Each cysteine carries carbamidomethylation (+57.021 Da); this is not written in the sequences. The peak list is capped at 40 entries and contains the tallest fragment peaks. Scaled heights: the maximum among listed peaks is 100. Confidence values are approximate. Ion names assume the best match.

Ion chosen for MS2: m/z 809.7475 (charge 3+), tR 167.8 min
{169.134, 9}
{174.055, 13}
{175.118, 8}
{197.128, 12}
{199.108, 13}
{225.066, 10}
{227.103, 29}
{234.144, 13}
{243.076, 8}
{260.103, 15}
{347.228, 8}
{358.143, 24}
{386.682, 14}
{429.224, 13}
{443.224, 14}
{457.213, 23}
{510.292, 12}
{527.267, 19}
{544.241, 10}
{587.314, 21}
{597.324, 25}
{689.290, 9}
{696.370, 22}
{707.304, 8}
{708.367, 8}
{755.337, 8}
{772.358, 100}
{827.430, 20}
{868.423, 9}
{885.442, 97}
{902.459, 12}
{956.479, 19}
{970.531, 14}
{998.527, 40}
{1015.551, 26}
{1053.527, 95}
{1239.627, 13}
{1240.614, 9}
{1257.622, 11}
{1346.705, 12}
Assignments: 169.13 is internal VP-CO | 197.13 is internal VP | 199.11 is internal PE-CO | 227.10 is internal PE | 234.14 is y2 | 347.23 is y3 | 358.14 is internal PEM | 386.68 is b7++ | 443.22 is b8++ | 457.21 is b4 | 510.29 is y4 | 527.27 is y9++ | 544.24 is internal PEMVS | 597.32 is y5 | 707.30 is internal PEMVSY | 755.34 is b7-NH3 | 772.36 is b7 | 827.43 is y7 | 868.42 is b8-NH3 | 885.44 is b8 | 956.48 is y8 | 970.53 is a9 | 998.53 is b9 | 1053.53 is y9 | 1239.63 is y11 | 1257.62 is b11-H2O
Call: QRGDLSDLIW[+3.9949]SVPEMVSYLSK
ID confidence: probable, 90%
Modified residues: oxidation to kynurenine on W10; Chemical formula: C107H171N27O35S; Theoretical neutral mass: 2426.2152 Da; Error: +2.3 ppm; Share of listed intensity explained: 78%; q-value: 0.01; Protein match: Probable 2-keto-4-pentenoate hydratase / 2-oxohepta-3-ene-1,7-dioic acid hydratase (Catechol pathway) oxidoreductase protein (Rmet_0279, Q1LRR1); Location: 204-224; Residues the ladder does not order: Q1-D4, L5-D7, S11-V12, M15-V16, S20-K21

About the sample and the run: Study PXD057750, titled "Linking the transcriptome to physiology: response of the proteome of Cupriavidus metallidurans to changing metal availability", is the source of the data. The sample material stems from Cupriavidus metallidurans CH34. Recorded for this sample: medium: Tris-buffered mineral salt medium with sodium gluconate. The protease here was trypsin. Fragmentation was carried out by HCD, with Orbitrap Exploris 480 as the instrument.